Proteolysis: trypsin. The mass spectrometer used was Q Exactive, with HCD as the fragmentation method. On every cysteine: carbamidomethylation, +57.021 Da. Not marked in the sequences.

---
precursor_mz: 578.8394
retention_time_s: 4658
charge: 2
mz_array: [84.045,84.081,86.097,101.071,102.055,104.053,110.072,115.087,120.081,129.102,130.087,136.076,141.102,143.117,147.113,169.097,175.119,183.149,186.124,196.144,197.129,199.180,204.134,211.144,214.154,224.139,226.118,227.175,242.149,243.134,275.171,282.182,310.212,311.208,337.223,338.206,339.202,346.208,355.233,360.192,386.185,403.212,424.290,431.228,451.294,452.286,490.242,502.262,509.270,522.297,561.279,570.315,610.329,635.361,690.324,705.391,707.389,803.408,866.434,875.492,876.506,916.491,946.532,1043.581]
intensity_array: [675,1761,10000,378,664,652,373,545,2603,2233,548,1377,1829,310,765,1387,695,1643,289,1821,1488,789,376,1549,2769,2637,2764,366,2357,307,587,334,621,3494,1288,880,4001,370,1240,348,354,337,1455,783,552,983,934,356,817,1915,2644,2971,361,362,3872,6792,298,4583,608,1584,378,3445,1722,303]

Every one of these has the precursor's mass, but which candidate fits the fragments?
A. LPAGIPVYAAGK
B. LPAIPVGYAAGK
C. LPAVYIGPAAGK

Option: A; peptide: LPAGIPVYAAGK. The b and y ion matches total 14 for A, 11 for B and 10 for C.

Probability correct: 0.99
Labelled peaks:
86.097 immonium L/I
705.391 y7
339.202 b4
311.208 a4
226.118 int PAG
242.149 int AGI
129.102 y1-H2O
522.297 y11^2
84.081 immonium K-NH3
946.532 y10
183.149 a2
875.492 y9
211.144 b2
424.290 a5
136.076 immonium Y
452.286 b5
509.270 y5
431.228 int PVYA
147.113 y1
310.212 int IPV
275.171 y3
130.087 y1-NH3
204.134 y2
346.208 y4
502.262 int PVYAA
360.192 int PVY
282.182 b3
1043.581 y11
186.124 y2-H2O